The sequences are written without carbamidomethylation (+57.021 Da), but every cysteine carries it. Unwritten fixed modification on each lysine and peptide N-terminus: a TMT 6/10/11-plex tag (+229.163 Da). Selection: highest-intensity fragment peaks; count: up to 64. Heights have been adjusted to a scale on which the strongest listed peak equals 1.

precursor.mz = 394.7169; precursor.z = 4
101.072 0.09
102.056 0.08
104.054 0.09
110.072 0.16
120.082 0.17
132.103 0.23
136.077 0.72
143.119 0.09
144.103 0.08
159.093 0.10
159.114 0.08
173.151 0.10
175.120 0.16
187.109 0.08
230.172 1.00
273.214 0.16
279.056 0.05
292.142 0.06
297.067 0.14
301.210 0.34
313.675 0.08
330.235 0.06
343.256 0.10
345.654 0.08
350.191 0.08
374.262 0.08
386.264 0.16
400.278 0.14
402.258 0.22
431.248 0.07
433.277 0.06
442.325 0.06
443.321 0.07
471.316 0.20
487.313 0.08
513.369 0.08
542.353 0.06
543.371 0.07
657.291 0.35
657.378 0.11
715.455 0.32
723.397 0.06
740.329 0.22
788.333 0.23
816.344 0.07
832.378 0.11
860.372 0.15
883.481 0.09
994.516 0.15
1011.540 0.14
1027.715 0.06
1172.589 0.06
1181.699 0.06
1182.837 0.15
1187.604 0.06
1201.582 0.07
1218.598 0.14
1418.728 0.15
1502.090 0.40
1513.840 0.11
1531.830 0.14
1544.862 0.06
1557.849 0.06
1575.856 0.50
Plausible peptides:
#1 ATYQEIVQK and a calcium ion in place of two protons (+37.947 Da), position not fixed by the fragments [0.70]
#2 other [0.30]
Precursor neutral mass: 1574.838 Da
Labelled peaks: 101.072 (immonium Q), 136.077 (immonium Y), 230.172 (tag ion), 273.214 (a1), 301.210 (b1), 374.262 (a2), 402.258 (b2), 487.313 (y2-17), 832.378 (a5), 860.372 (b5), 883.481 (y5), 994.516 (y6-17), 1011.540 (y6), 1575.856 (prec)

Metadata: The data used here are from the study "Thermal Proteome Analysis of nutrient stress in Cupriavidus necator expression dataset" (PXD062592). Sample: Cupriavidus necator H16. Experimental condition: strain: H16; material: cells. The protease used was trypsin. For these measurements the instrument was Q Exactive. Peaks come from MaxQuant's processed lists, in which most multiply charged fragments are given as 1+.